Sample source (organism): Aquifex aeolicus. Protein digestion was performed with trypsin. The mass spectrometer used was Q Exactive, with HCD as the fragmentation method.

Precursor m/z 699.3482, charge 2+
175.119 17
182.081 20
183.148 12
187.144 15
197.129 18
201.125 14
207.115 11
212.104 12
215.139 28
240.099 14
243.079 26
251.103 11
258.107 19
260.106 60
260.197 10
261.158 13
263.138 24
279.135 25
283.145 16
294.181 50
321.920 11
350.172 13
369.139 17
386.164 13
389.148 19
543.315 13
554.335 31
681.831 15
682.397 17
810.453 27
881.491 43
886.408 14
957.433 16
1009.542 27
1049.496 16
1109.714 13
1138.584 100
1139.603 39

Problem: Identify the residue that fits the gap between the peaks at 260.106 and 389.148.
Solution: Spacing 129.042 -> glutamate (E), residue mass 129.043.

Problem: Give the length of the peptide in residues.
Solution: Residues: 11.

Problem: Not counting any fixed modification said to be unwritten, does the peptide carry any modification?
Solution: No reportable modification.

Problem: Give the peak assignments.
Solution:
294.181,y2 +FK
554.335,y4 +FI
682.397,y5 +Q
810.453,y6 +Q
881.491,y7 +A
1009.542,y8 +Q
1138.584,y9 +E
260.106,b2 +MQ
389.148,b3 +E
243.079,b2-NH3
240.099,internal-QE-H2O
258.107,internal-QE
261.158,internal-FI
386.164,internal-QEQ

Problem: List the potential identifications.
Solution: {"MQEQAQQFIFK": "99%"}